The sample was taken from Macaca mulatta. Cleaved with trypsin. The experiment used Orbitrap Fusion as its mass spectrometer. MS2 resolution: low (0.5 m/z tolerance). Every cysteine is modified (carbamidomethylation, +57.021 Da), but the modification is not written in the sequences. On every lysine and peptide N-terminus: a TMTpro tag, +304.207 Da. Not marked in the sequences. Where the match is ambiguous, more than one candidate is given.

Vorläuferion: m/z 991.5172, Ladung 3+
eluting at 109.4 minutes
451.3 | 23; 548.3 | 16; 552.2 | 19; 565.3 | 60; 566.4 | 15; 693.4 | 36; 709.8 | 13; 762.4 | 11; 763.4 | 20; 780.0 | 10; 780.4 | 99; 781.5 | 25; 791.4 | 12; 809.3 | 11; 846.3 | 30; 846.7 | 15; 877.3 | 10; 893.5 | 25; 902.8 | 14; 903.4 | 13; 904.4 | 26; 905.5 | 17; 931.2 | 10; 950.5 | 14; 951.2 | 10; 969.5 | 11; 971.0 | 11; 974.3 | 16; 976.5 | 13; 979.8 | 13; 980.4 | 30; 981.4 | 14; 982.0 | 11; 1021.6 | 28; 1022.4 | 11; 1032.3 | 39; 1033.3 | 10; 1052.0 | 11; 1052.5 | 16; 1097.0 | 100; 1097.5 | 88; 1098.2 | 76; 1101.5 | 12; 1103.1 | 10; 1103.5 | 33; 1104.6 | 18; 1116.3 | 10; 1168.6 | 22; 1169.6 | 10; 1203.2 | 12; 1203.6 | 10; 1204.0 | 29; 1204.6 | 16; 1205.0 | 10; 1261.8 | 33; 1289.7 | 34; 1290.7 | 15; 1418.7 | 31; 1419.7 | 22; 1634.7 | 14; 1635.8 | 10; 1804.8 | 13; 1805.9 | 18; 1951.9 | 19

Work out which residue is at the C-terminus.
It is lysine (K).

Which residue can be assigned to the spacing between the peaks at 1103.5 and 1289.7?
A gap of 186.2 fits tryptophan (W), residue mass 186.1.

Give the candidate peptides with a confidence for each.
DQDQLQAWESEGLFQISQNK, near certain, 99%

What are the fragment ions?
451.3  y1
565.3  y2
693.4  y3
780.4  y4
893.5  y5
1021.6  y6
1168.6  y7
971.0  y14(2+)
548.3  b2
791.4  b4
904.4  b5
1103.5  b7
1289.7  b8
1418.7  b9
1634.7  b11
846.3  b12(2+)
1804.8  b13
902.8  b13(2+)
1951.9  b14
976.5  b14(2+)
1097.0  b16(2+)
1261.8  b19(2+)
762.4  y4-H2O
763.4  y4-NH3 or a4
566.4  y2 isotope
781.5  y4 isotope
905.5  b5 isotope
1022.4  y6 isotope
1104.6  b7 isotope
1169.6  y7 isotope
1290.7  b8 isotope
1419.7  b9 isotope
1635.8  b11 isotope
1805.9  b13 isotope

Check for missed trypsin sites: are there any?
There are none.